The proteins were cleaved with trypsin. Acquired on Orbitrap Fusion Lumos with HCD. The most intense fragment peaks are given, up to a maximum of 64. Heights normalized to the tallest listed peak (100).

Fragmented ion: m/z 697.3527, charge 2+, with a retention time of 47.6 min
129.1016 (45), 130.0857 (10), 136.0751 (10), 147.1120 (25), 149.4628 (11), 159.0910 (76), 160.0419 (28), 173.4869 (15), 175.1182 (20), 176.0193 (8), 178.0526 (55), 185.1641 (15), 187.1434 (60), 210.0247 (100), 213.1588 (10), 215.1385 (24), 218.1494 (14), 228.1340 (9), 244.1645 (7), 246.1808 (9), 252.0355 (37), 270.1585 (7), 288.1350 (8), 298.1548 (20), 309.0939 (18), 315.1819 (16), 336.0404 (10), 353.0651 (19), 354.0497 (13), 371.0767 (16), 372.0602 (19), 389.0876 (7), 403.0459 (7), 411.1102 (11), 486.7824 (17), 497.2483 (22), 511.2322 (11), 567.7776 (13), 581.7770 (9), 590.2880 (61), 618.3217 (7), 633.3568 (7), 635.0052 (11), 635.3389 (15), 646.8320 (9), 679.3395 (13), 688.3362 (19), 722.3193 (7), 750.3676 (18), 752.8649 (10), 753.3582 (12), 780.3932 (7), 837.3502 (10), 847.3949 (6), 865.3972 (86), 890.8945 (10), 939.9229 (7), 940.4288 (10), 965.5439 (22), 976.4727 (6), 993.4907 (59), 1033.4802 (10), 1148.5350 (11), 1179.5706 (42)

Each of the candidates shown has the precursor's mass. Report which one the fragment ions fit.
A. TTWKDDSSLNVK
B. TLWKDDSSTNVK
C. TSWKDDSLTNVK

B, TLWKDDSSTNVK.

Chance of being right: 99%
Marked peaks: y8+ = 865.3972; Imm-W = 159.0910; y10++ = 590.2880; a2+ = 187.1434; y9+ = 993.4907; y1-H2O+ = 129.1016; y10+ = 1179.5706; y1+ = 147.1120; b2+ = 215.1385; y9++ = 497.2483; y7+ = 750.3676; WK internal = 315.1819; y6+ = 635.3389; b10+ = 1148.5350; y1-NH3+ = 130.0857; y10-NH3++ = 581.7770; y2+ = 246.1808; y11++ = 646.8320; y9-NH3+ = 976.4727